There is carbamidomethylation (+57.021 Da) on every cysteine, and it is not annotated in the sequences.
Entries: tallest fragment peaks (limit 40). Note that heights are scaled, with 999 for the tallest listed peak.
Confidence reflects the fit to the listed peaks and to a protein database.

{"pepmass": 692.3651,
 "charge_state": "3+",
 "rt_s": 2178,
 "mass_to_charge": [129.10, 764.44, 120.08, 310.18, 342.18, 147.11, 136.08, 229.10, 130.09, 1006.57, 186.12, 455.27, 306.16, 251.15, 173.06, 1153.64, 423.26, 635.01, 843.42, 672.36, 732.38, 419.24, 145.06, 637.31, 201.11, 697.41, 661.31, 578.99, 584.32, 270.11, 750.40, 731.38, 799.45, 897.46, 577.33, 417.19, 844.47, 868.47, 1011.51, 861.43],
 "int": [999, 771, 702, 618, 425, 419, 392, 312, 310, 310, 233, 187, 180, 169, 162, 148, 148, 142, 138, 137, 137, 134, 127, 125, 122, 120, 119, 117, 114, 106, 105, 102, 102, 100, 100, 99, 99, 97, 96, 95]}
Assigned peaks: 147.11 y1 | 310.18 y2 | 423.26 y3 | 764.44 y6 | 1006.57 y9 | 1153.64 y10 | 577.33 y10 2+ | 799.45 y14 2+ | 578.99 y15 3+ | 635.01 y17 3+ | 173.06 b1 | 270.11 b2 | 129.10 y1-H2O | 130.09 y1-NH3 | 145.06 a1 | 186.12 int GK | 201.11 int PM-CO | 229.10 int PM | 251.15 int HL | 306.16 int PAH | 342.18 int PMI | 419.24 int PAHL | 455.27 int PMII | 637.31 int PAHLMS | 120.08 imm. F | 136.08 imm. Y
Hits:
  [Carbamyl]-EPAHLMSLFGGKPMIIYK: fairly confident, 85%
Formula: C96H151N23O24S2; Calculated mass: 2074.0744 Da; Matched intensity: 83%; Bond coverage: 10 of 17; From protein: Gelsolin (GSN, P06396); Position in protein: 531-548; Organism: Homo sapiens; Residues whose order the peaks leave open: L5-L8, G10-K12, P13-I15

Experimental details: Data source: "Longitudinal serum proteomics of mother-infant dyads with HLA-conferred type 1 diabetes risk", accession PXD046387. In terms of species, the sample is from Homo sapiens. Recorded for this sample: material: cord blood serum; clinical group: HLA-conferred type 1 diabetes risk; time: birth. Enzyme: trypsin. The measurements used Q Exactive HF as the mass spectrometer and HCD for fragmentation.